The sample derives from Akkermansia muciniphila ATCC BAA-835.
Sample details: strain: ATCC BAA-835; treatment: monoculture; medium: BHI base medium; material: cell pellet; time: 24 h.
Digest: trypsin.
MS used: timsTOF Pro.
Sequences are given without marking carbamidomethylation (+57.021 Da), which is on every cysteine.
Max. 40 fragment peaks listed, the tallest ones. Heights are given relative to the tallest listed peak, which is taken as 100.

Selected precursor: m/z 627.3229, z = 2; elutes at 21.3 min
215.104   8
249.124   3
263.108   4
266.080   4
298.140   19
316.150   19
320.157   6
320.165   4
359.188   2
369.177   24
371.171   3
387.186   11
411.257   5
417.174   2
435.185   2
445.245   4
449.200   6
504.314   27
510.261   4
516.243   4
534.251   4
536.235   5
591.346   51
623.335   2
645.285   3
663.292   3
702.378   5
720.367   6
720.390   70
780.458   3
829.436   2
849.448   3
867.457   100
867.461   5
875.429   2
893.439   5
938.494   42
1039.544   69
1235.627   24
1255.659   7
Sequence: DVTAFESPFLK, probability 99%
Formula: C59H88N12O18
Monoisotopic mass: 1252.6340 Da
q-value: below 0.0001
From protein: Pyruvate kinase (Amuc_0431, B2UNF7)
Residues: 416-426
Precursor neutral mass: 1252.631 Da
Order not fixed by the main ion series: D1-V2, P8-K11
Fragment annotation:
| m/z | ion |
|---|---|
| 215.10 | b2 |
| 298.14 | b3-H2O |
| 316.15 | b3 |
| 320.16 | internal-TAF |
| 369.18 | b4-H2O |
| 387.19 | b4 |
| 435.19 | internal-AFES |
| 445.25 | internal-SPFL |
| 449.20 | internal-TAFE |
| 504.31 | y4 |
| 516.24 | b5-H2O |
| 534.25 | b5 |
| 591.35 | y5 |
| 645.29 | b6-H2O |
| 663.29 | b6 |
| 702.38 | y6-H2O |
| 720.39 | y6 |
| 849.45 | y7-H2O |
| 867.46 | y7 |
| 938.49 | y8 |
| 1039.54 | y9 |